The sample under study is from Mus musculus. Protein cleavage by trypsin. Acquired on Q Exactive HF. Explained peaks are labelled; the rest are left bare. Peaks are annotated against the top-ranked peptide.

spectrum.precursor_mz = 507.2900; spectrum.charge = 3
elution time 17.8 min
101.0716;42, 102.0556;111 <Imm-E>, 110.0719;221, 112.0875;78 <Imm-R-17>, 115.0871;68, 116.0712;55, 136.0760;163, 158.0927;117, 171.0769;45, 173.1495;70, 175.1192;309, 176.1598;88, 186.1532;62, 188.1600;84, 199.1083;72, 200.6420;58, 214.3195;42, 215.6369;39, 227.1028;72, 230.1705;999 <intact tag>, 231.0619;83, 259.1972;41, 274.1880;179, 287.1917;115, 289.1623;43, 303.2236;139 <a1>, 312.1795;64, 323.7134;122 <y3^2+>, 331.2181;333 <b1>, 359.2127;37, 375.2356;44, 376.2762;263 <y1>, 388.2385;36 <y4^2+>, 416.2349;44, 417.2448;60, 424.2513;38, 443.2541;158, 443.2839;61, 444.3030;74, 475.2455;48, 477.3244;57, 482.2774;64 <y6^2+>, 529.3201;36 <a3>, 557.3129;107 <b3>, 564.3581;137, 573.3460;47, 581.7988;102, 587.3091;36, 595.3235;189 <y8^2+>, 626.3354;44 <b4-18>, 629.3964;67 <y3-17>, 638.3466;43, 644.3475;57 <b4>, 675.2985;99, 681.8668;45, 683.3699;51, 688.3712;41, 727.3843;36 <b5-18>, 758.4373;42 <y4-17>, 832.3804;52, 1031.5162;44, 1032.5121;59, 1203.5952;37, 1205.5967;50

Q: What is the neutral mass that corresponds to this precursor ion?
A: 1518.848 Da, calculated as (m/z − 1.00728) × 3.

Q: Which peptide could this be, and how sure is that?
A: [TMT6plex]-TPESTENRK[TMT6plex]
Confidence: 99%

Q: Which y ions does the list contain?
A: y1, y3, y4, y6 and y8.

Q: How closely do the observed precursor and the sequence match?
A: The deviation from the calculated m/z of 507.2875 is +4.9 ppm.